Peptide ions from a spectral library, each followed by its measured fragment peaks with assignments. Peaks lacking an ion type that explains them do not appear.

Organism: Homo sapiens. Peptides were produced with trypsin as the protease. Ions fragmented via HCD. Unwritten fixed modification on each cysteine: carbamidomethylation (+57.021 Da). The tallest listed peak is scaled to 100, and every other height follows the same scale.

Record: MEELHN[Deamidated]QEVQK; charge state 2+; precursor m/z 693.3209
101.071 (18) <Imm-Q>;
101.108 (9) <Imm-K>;
102.056 (7) <Imm-E>;
104.053 (28) <Imm-M>;
110.072 (59) <Imm-H>;
129.102 (94) <y1-H2O>;
130.087 (60) <y1-NH3>;
147.113 (83) <y1>;
233.096 (58) <a2>;
257.161 (48) <y2-H2O>;
258.143 (55) <y2-NH3>;
261.090 (97) <b2>;
275.170 (30) <y2>;
374.239 (17) <y3>;
390.133 (100) <b3>;
442.214 (15) <y7^2>;
498.756 (10) <y8^2>;
503.283 (11) <y4>;
506.711 (9) <b8^2>;
510.195 (8) <internal HN[Deamidated]QE>;
563.279 (13) <y9^2>;
612.281 (14) <a5>;
614.312 (12) <y5-NH3>;
631.337 (42) <y5>;
640.272 (28) <b5>;
746.365 (86) <y6>;
755.303 (37) <b6>;
883.436 (67) <y7>;
996.491 (12) <y8>;
1012.395 (36) <b8>;
1111.453 (32) <b9>
Match confidence: confident, 98%

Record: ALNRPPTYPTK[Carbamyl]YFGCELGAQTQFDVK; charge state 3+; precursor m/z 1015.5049
218.059 (6) <internal GC>;
246.181 (19) <y2>;
290.081 (6) <internal CE>;
347.101 (7) <internal GCE>;
352.198 (8) <internal PTK[Carbamyl]-H2O>;
361.207 (17) <y3>;
370.208 (6) <internal PTK[Carbamyl]>;
403.164 (7) <internal CEL>;
455.272 (35) <b4>;
492.209 (5) <internal TQFD>;
494.171 (5) <internal FGCE>;
508.278 (23) <y4>;
632.841 (7) <b11-H2O^2>;
633.340 (12) <b11-NH3^2>;
636.334 (14) <y5>;
641.853 (8) <b11^2>;
642.349 (9) <b11^2 M+1>;
714.869 (8) <b12-NH3^2>;
723.379 (8) <b12^2>;
737.382 (30) <y6>;
750.427 (16) <b7>;
825.431 (6) <b14^2>;
848.416 (10) <y7-NH3>;
865.438 (16) <y7>;
885.495 (14) <a8>;
913.489 (53) <b8>;
936.478 (17) <y8>;
976.478 (7) <y9-NH3>;
993.498 (100) <y9>;
1106.582 (37) <y10>;
1111.594 (20) <b10>;
1235.627 (16) <y11>;
1265.663 (9) <b11-NH3>;
1282.688 (23) <b11>;
1395.667 (10) <y12>;
1417.766 (8) <a12>;
1445.750 (17) <b12>;
1446.744 (18) <b12 M+1>;
1452.679 (36) <y13>;
1575.789 (5) <b13-NH3>;
1599.747 (19) <y14>;
1649.845 (6) <b14>;
1762.813 (9) <y15>
Match confidence: confident, 99%

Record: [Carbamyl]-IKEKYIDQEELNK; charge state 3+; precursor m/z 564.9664
129.102 (100) <a1>;
130.086 (15) <y1-NH3>;
136.076 (74) <Imm-Y>;
147.113 (28) <y1>;
228.133 (8) <internal LN>;
241.082 (17) <internal EE-H2O>;
244.092 (20) <internal DQ>;
244.129 (15) <y2-NH3>;
259.092 (18) <internal EE>;
261.156 (48) <y2>;
292.165 (8) <internal KY>;
371.689 (8) <y6-H2O^2>;
372.182 (9) <y6-NH3^2>;
373.135 (14) <internal DQE>;
374.239 (44) <y3>;
485.268 (13) <y4-H2O>;
502.178 (11) <internal DQEE>;
503.281 (37) <y4>;
525.303 (22) <b4-NH3>;
614.314 (16) <y5-H2O>;
632.323 (51) <y5>;
688.365 (47) <b5-NH3>;
705.391 (38) <b5>;
742.370 (9) <y6-H2O>;
743.354 (46) <y6-NH3>;
760.383 (34) <y6>;
765.379 (19) <b12-NH3^2>;
768.897 (8) <y12^2>;
801.453 (13) <b6-NH3>;
818.476 (10) <b6>;
857.400 (8) <y7-H2O>;
858.381 (13) <y7-NH3>;
875.409 (80) <y7>;
933.497 (9) <b7>;
988.495 (8) <y8>
Match confidence: confident, 99%

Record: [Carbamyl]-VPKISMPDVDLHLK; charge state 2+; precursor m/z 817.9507
129.102 (87) <y1-H2O>;
147.113 (22) <y1>;
260.196 (24) <y2>;
351.202 (24) <b3-NH3>;
368.228 (54) <b3>;
397.254 (27) <y3>;
481.314 (22) <b4>;
510.343 (30) <y4>;
706.437 (47) <y6-H2O>;
724.434 (17) <y6>;
746.914 (19) <y13^2>;
796.440 (20) <b7>;
809.432 (19) <prec-NH3^2>;
936.515 (100) <y8>;
1067.552 (28) <y9>;
1154.593 (79) <y10>;
1267.668 (37) <y11>;
1268.670 (38) <y11 M+1>
Match confidence: confident, 98%

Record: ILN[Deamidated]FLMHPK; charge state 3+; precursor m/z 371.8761
84.081 (4) <Imm-K-NH3>;
86.097 (100) <Imm-L/I>;
104.053 (2) <Imm-M>;
110.072 (10) <Imm-H>;
120.081 (31) <Imm-F>;
129.102 (3) <y1-H2O>;
147.113 (3) <y1>;
199.180 (13) <a2>;
226.155 (4) <y2-H2O>;
227.176 (2) <b2>;
229.118 (3) <internal LN[Deamidated]>;
235.106 (26) <internal N[Deamidated]F-CO>;
244.165 (17) <y2>;
263.102 (7) <internal N[Deamidated]F>;
269.107 (5) <internal MH>;
363.212 (2) <y3-H2O>;
376.187 (2) <internal LN[Deamidated]F>;
381.224 (5) <y3>;
382.187 (8) <internal LMH>;
444.228 (2) <y7^2>;
512.265 (7) <y4>;
625.346 (12) <y5>;
772.411 (2) <y6>;
887.442 (5) <y7>
Match confidence: confident, 99%